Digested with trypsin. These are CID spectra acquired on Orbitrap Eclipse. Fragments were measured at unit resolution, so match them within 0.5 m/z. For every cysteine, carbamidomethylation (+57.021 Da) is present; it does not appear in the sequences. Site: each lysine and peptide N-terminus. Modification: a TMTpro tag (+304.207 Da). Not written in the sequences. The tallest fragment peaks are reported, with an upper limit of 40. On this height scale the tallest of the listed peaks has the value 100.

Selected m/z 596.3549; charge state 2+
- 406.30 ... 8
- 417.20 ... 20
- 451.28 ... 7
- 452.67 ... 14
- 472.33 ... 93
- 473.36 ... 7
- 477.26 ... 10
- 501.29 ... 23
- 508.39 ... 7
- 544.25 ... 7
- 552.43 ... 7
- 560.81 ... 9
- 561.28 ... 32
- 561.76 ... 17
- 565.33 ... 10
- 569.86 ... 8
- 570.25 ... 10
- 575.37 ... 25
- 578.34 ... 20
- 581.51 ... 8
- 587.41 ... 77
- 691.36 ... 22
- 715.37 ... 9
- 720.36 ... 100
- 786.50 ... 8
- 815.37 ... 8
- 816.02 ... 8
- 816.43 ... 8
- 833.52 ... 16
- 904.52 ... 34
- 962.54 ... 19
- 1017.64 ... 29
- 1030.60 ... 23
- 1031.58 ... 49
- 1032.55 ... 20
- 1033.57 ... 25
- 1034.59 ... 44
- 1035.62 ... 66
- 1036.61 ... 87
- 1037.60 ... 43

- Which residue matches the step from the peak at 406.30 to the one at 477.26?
  Gap: 70.96 | Match: alanine (A) | Residue mass: 71.04

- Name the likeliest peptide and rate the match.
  {"TAQDLALR": "99%"}

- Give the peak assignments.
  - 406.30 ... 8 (b1+)
- 417.20 ... 20 (?)
- 451.28 ... 7 (?)
- 452.67 ... 14 (?)
- 472.33 ... 93 (y4+)
- 473.36 ... 7 (y4+ isotope)
- 477.26 ... 10 (b2+)
- 501.29 ... 23 (?)
- 508.39 ... 7 (?)
- 544.25 ... 7 (?)
- 552.43 ... 7 (?)
- 560.81 ... 9 (?)
- 561.28 ... 32 (?)
- 561.76 ... 17 (?)
- 565.33 ... 10 (?)
- 569.86 ... 8 (?)
- 570.25 ... 10 (y5-NH3+)
- 575.37 ... 25 (?)
- 578.34 ... 20 (?)
- 581.51 ... 8 (?)
- 587.41 ... 77 (?)
- 691.36 ... 22 (?)
- 715.37 ... 9 (y6+)
- 720.36 ... 100 (b4+)
- 786.50 ... 8 (y7+)
- 815.37 ... 8 (b5-H2O+)
- 816.02 ... 8 (?)
- 816.43 ... 8 (b5-NH3+)
- 833.52 ... 16 (b5+)
- 904.52 ... 34 (b6+)
- 962.54 ... 19 (?)
- 1017.64 ... 29 (b7+)
- 1030.60 ... 23 (?)
- 1031.58 ... 49 (?)
- 1032.55 ... 20 (?)
- 1033.57 ... 25 (?)
- 1034.59 ... 44 (?)
- 1035.62 ... 66 (?)
- 1036.61 ... 87 (?)
- 1037.60 ... 43 (?)

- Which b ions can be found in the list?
  b1, b2, b4, b5, b6 and b7.

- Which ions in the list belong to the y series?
  y4, y6 and y7.